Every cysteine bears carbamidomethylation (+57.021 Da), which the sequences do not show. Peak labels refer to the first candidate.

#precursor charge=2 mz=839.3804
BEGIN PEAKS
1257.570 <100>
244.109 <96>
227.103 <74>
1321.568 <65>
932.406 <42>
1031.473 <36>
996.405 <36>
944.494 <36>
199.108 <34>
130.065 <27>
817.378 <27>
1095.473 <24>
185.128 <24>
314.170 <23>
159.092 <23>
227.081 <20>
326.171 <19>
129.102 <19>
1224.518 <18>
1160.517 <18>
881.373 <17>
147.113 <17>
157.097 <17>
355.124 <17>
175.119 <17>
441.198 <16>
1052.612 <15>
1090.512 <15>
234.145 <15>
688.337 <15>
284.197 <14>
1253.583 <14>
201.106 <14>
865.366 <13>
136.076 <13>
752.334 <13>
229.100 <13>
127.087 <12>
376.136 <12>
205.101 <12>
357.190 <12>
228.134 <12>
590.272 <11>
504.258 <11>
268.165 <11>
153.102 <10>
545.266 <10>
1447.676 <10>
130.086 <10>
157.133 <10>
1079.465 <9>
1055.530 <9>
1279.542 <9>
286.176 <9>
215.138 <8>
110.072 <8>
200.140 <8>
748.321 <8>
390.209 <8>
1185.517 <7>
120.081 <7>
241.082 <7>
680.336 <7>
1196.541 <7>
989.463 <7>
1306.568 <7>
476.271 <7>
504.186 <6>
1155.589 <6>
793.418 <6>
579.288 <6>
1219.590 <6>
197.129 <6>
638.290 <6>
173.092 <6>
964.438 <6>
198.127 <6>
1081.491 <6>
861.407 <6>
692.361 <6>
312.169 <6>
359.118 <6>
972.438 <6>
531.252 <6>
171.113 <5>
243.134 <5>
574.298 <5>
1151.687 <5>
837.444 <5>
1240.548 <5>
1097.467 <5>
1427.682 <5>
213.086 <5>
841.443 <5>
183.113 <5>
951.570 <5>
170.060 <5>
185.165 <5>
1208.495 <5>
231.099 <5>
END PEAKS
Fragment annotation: 159.092: imm. W | 175.119: y_1 | 244.109: b_2 | 268.165: internal GLP | 326.171: internal PEV | 357.190: b_3 | 359.118: internal DEN | 390.209: y_3 | 441.198: y_7^2 | 574.298: y_5-CH4SO | 638.290: y_5 | 688.337: y_6-CH4SO | 752.334: y_6 | 817.378: y_7-CH4SO | 881.373: y_7 | 932.406: y_8-CH4SO | 996.405: y_8 | 1031.473: y_9-CH4SO | 1095.473: y_9 | 1160.517: y_10-CH4SO | 1224.518: y_10 | 1257.570: y_11-CH4SO | 1321.568: y_11 | 1427.682: y_13-CH4SO
Plausible peptides:
- WGLPEVDENTM[+15.9949]QSR: high
Modified residues: oxidation on M11
Matched intensity: 43%
Bonds covered: 10 of 13
Stretches of unproven order: W1-G2, T10-M11, Q12-S13

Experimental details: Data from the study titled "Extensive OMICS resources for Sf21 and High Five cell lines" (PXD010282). The study's record names Spodoptera frugiperda and Trichoplusia ni. Sample details: strain: Sf21; material: cells; extract: tryptic peptides, high pH reversed-phase prefractionated; method: MaxQuant Andromeda peak list, HCD FTMS. Digest: trypsin. Multiply charged fragments may be listed at their singly charged m/z, since the data were charge-deconvoluted.